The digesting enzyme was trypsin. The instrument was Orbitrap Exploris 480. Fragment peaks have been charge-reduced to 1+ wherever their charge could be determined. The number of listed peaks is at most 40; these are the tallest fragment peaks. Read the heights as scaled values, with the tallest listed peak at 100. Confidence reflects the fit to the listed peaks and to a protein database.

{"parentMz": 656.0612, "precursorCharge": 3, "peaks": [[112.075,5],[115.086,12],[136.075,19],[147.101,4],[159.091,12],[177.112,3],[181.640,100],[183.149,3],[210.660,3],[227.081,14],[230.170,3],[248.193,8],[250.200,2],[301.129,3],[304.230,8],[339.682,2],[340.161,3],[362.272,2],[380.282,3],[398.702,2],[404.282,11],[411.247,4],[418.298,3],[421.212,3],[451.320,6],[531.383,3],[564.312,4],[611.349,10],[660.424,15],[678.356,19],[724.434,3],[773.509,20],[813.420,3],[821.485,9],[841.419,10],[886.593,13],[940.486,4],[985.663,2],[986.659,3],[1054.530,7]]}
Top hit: (tmtpro)-LLEILVC(cam)PLC(cam)K(tmtpro)
Posterior probability: 0.99
Modified residues: a TMTpro tag on the N-terminus, carbamidomethylation on C7, carbamidomethylation on C10 and a TMTpro tag on K11
Monoisotopic mass: 1965.1652 Da
Error: -1.7 ppm
Residues whose order the peaks leave open: none
Annotation: 411.25 [y4 2+], 418.30 [b1], 451.32 [y1], 531.38 [b2], 611.35 [y2], 660.42 [b3], 724.43 [y3], 773.51 [b4], 821.49 [y4], 886.59 [b5], 985.66 [b6], 986.66 [b6 iso1]